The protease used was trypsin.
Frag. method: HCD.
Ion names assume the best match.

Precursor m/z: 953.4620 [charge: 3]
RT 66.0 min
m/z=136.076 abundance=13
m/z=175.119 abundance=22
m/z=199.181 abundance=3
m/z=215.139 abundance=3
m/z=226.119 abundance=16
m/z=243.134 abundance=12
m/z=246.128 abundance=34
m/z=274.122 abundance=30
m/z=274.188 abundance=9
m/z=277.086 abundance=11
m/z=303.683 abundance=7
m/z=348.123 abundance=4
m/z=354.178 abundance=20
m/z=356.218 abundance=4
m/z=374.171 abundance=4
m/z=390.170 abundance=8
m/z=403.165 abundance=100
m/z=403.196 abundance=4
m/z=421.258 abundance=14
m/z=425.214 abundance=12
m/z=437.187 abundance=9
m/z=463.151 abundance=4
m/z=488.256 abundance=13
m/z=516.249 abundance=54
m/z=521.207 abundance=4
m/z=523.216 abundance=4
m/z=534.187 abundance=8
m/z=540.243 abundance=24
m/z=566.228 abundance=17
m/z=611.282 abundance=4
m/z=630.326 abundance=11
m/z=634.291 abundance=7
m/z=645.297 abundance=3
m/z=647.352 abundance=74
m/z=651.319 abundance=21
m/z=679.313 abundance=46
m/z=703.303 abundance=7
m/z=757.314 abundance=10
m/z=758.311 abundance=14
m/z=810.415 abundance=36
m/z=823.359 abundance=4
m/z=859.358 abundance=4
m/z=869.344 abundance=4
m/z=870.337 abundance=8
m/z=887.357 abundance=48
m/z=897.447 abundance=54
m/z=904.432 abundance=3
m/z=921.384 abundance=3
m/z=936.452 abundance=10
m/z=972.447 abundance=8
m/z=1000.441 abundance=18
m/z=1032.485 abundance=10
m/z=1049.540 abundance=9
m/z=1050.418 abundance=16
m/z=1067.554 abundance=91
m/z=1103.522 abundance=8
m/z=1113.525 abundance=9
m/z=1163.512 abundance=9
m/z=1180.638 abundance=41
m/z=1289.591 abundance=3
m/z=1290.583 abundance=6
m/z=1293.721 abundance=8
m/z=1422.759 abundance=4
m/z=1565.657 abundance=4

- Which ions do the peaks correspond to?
  175.119 (y1 +R), 274.188 (y2 +V), 421.258 (y3 +F), 647.352 (y5 +PE), 810.415 (y6 +Y), 897.447 (y7 +S), 1067.554 (y9 +LG), 1180.638 (y10 +L), 1293.721 (y11 +L), 1422.759 (y12 +E), 274.122 (b2 +C[Carbamidomethyl]L), 403.165 (b3 +E), 516.249 (b4 +I), 679.313 (b5 +Y), 904.432 (b7 +PQ), 1032.485 (b8 +Q), 1103.522 (b9 +A), 1289.591 (b11 +DA), 1565.657 (b13 +M[Oxidation]E), 630.326 (y5-17), 936.452 (y8-18), 1049.540 (y9-18), 246.128 (a2), 488.256 (a4), 651.319 (a5), 215.139 (int(LE-28)), 226.119 (int(PQ)), 243.134 (int(LE)), 277.086 (int(M[Oxidation]E)), 348.123 (int(AM[Oxidation]E)), 354.178 (int(PQQ)), 356.218 (int(LEI)), 374.171 (int(PEF)), 390.170 (int(M[Oxidation]EL)), 425.214 (int(PQQA)), 463.151 (int(DAM[Oxidation]E)), 540.243 (int(PQQAD)), 611.282 (int(PQQADA)), 136.076 (imm Y)

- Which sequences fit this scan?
    C[Carbamidomethyl]LEIYPQQADAM[Oxidation]ELLLGSYPEFVR 99%

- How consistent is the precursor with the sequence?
  We calculate m/z 953.4628, so the error is -0.9 ppm.

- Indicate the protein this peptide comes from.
  Ribosomal oxygenase 1 (RIOX1, Q9H6W3, Homo sapiens), residues 584 to 607.

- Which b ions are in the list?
  b2, b3, b4, b5, b7, b8, b9, b11 and b13.

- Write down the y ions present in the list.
  y1, y2, y3, y5, y6, y7, y9, y10, y11 and y12.